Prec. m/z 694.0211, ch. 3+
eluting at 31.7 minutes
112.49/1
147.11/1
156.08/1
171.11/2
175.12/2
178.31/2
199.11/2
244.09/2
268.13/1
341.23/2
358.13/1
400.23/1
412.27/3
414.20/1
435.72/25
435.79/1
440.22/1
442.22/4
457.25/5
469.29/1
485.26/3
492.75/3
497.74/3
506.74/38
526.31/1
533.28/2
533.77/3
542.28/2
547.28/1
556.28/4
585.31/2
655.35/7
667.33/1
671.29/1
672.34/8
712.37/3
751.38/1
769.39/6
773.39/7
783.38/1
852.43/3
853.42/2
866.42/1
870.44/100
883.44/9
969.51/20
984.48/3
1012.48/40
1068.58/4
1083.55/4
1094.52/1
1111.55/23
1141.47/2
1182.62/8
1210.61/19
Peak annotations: 175.12 [y1]; 400.23 [y3]; 457.25 [y4]; 585.31 [y5]; 672.34 [y6]; 773.39 [y7]; 870.44 [y8]; 435.72 [y8^2+]; 969.51 [y9]; 485.26 [y9^2+]; 1068.58 [y10]; 341.23 [b3]; 412.27 [b4]; 469.29 [b5]; 526.31 [b6]; 655.35 [b7]; 712.37 [b8]; 769.39 [b9]; 883.44 [b10]; 442.22 [b10^2+]; 1012.48 [b11]; 506.74 [b11^2+]; 1111.55 [b12]; 556.28 [b12^2+]; 1210.61 [b13]; 440.22 [y4-17]; 852.43 [y8-18]; 751.38 [b9-18]; 866.42 [b10-17]; 497.74 [b11-18^2+]; 1094.52 [b12-17]; 984.48 [a11]; 1083.55 [a12]; 1182.62 [a13]; 171.11 [int(PT-28)]; 199.11 [int(PT)]; 244.09 [int(NE)]; 358.13 [int(EGGN)]; 414.20 [int(PTSQ)]
Sequence: RALAGGEGGNEVVPTSQGPQR
ID confidence: very high
Elemental formula: C85H142N30O31 | Theoretical neutral mass: 2079.0457 Da | Mass error: -2.0 ppm | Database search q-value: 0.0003

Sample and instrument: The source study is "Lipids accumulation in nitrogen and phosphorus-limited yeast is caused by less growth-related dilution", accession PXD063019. The study covers Yarrowia lipolytica and Rhodotorula toruloides. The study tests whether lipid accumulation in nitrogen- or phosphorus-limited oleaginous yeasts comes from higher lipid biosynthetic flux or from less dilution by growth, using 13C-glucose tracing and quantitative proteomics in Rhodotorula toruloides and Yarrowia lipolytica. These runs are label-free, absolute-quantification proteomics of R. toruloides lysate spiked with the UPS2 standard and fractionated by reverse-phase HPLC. The sample: strain: IFO0880; material: cells; method: label-free data-dependent acquisition, Orbitrap Fusion Lumos. Enzyme: trypsin. The spectra were recorded with HCD fragmentation.